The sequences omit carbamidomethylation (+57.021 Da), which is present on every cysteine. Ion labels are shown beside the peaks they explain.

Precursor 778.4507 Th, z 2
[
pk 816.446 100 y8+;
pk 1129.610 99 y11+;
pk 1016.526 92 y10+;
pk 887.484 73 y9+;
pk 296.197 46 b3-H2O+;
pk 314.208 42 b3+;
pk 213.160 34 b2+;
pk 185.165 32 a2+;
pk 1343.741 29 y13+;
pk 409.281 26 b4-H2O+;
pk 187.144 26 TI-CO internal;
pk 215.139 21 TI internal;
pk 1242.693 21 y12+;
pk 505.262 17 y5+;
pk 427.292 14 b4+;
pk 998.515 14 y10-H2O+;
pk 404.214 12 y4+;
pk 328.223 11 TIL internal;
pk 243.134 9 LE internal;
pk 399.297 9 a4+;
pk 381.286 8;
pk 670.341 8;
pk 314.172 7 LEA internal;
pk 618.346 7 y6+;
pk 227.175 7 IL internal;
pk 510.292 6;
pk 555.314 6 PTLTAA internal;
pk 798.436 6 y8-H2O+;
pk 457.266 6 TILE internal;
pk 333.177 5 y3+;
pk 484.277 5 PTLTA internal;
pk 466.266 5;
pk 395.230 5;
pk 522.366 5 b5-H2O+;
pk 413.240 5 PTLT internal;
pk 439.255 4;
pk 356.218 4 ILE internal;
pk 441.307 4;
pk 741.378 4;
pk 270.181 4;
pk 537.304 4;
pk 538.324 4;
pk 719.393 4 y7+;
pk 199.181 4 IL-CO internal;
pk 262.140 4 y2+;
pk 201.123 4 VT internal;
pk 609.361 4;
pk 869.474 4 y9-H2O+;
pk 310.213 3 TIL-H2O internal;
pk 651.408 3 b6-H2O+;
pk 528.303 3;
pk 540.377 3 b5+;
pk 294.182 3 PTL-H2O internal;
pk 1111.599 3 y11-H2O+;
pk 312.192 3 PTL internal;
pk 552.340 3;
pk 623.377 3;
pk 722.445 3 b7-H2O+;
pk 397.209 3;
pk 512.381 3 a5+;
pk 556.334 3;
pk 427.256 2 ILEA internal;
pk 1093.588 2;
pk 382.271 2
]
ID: LVTILEAPTLTAADK
Estimated probability: 0.99
PTMs: none | Formula: C70H122N16O23 | Monoisotopic mass: 1554.8869 Da | Order taken from the database: L1-V2, D14-K15

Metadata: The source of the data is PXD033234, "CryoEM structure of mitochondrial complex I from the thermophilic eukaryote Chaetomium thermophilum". The sample analysed here came from Thermochaetoides thermophila. The sample: material: purified mitochondrial complex I. The proteins had been digested by trypsin. Instrument used: Orbitrap Fusion Lumos. Fragmentation used: HCD.